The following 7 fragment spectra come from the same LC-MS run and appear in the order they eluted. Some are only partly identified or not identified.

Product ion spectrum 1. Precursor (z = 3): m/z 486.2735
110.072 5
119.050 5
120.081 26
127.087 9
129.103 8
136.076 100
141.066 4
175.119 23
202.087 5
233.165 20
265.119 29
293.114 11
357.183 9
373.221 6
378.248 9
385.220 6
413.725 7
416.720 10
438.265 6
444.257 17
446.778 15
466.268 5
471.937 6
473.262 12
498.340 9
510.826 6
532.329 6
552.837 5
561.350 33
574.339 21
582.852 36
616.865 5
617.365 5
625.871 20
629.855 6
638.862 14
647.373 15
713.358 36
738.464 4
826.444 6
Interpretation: YETK[Carbamyl]HTRPLIR [0.90]
Assigned peaks:
175.119,y1
498.340,y4
378.248,y6 2+
446.778,y7 2+
532.329,y8 2+
582.852,y9 2+
647.373,y10 2+
293.114,b2
738.464,y6-NH3
438.265,y7-NH3 2+
574.339,y9-NH3 2+
638.862,y10-NH3 2+
265.119,a2
110.072,imm. H
136.076,imm. Y

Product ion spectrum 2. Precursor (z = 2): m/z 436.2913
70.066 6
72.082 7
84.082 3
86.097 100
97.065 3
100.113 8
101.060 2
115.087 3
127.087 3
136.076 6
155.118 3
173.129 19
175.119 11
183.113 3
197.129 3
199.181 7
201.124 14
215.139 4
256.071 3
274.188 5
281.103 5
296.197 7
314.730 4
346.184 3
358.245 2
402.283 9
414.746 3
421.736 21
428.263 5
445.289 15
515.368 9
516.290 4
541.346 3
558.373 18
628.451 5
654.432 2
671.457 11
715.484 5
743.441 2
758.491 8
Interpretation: LSLIK[Carbamyl]VR [0.85]; anything else [0.15]
Assigned peaks:
175.119,y1
274.188,y2
445.289,y3
558.373,y4
671.457,y5
758.491,y6
201.124,b2
428.263,y3-NH3
541.346,y4-NH3
654.432,y5-NH3
183.113,b2-H2O
296.197,b3-H2O
173.129,a2
72.082,imm. V
86.097,imm. L/I

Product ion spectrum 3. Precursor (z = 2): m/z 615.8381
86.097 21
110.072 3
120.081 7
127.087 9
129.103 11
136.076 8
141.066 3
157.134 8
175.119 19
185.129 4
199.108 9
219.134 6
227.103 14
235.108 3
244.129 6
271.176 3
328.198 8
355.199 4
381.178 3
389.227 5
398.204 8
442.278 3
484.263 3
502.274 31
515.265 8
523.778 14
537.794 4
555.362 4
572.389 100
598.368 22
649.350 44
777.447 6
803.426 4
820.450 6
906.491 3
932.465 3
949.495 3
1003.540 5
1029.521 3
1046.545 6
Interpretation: IAPEK[Carbamyl]PMVFR [0.85]; anything else [0.15]
Assigned peaks:
175.119,y1
649.350,y5
820.450,y6
949.495,y7
1046.545,y8
523.778,y8 2+
185.129,b2
803.426,y6-NH3
932.465,y7-NH3
1029.521,y8-NH3
515.265,y8-NH3 2+
157.134,a2
398.204,int. PEK[Carbamyl]
86.097,imm. L/I
120.081,imm. F

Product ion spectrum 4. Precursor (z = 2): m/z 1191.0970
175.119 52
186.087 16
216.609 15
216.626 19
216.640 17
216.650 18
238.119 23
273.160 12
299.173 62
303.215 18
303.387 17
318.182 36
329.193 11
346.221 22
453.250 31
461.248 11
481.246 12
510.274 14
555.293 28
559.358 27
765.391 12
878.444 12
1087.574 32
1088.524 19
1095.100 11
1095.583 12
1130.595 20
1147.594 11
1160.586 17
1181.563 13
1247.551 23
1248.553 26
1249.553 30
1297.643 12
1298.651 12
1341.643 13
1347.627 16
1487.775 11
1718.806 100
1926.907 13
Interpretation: NAIIYEM[Oxidation]DATLGNQGLTVDK[Carbamyl]R [0.35]; anything else [0.65]
Assigned peaks:
175.119,y1
346.221,y2
461.248,y3
1130.595,y10
186.087,b2
299.173,b3
329.193,y2-NH3

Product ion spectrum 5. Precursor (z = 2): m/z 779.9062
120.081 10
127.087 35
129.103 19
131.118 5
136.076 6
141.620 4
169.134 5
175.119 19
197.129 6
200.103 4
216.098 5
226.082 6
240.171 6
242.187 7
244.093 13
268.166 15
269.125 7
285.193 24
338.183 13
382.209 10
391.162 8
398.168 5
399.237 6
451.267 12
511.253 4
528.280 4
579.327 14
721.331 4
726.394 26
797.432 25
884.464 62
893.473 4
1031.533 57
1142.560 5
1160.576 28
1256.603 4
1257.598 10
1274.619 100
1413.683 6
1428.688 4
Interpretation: LK[Carbamyl]NEFSAFQLYR [0.90]
Assigned peaks:
175.119,y1
338.183,y2
451.267,y3
579.327,y4
726.394,y5
797.432,y6
884.464,y7
1031.533,y8
1160.576,y9
1274.619,y10
285.193,b2
399.237,b3
528.280,b4
1142.560,y9-H2O
1256.603,y10-H2O
1257.598,y10-NH3
1428.688,y11-NH3
268.166,b2-NH3
382.209,b3-NH3
511.253,b4-NH3
216.098,int. NE-CO
226.082,int. NE-H2O
244.093,int. NE
391.162,int. NEF
120.081,imm. F
136.076,imm. Y

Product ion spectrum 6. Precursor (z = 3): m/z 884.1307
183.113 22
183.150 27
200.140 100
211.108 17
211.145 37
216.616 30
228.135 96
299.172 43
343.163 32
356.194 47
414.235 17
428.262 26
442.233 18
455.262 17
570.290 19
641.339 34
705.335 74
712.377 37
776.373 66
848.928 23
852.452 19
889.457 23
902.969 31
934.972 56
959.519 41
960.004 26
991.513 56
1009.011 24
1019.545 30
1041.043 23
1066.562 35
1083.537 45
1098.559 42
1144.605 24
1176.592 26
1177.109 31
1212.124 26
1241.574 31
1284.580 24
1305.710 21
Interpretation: NLAGVDVITANDLSAIH[Carbamidomethyl]IAPGTM[Oxidation]AGR [0.40]; anything else [0.60]
Assigned peaks:
705.335,y7
776.373,y8
889.457,y9
1083.537,y10
848.928,y16 2+
934.972,y18 2+
991.513,y19 2+
1041.043,y20 2+
1098.559,y21 2+
1212.124,y24 2+
228.135,b2
299.172,b3
356.194,b4
455.262,b5
570.290,b6
641.339,y7-CH4SO
712.377,y8-CH4SO
1019.545,y10-CH4SO
902.969,y18-CH4SO 2+
959.519,y19-CH4SO 2+
1066.562,y21-CH4SO 2+
211.108,b2-NH3
200.140,a2
343.163,int. NDL

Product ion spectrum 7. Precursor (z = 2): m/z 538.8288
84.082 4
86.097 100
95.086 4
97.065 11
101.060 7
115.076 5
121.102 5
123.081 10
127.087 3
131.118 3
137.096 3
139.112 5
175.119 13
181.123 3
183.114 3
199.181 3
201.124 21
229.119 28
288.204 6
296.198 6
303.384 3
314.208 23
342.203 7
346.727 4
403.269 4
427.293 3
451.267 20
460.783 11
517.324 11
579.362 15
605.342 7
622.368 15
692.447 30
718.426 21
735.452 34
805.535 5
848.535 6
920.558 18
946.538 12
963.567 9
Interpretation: LDILK[Carbamyl]YLR [0.45]; LDILK[Carbamyl]YIR [0.45]
Mass alone cannot separate the I and L versions.
Assigned peaks (top candidate):
175.119,y1
288.204,y2
451.267,y3
622.368,y4
735.452,y5
848.535,y6
963.567,y7
229.119,b2
342.203,b3
605.342,y4-NH3
718.426,y5-NH3
946.538,y7-NH3
201.124,a2
314.208,a3
86.097,imm. L/I

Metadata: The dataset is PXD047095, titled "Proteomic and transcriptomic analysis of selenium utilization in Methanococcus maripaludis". Sample source (organism): Methanococcus maripaludis. The study asks which genes and proteins of the methanogenic archaeon Methanococcus maripaludis respond to selenium supply. Five replicate cultures grown with selenite (culture 0) were serially passaged eight times in selenium-free medium (cultures 1 to 8), and the proteome and transcriptome of selenium-adequate and selenium-depleted cells were compared. Selenium sources and putative transporter mutants were further tested with a reporter strain. For digestion, trypsin was used. Spectra from Q Exactive, fragmentation method HCD.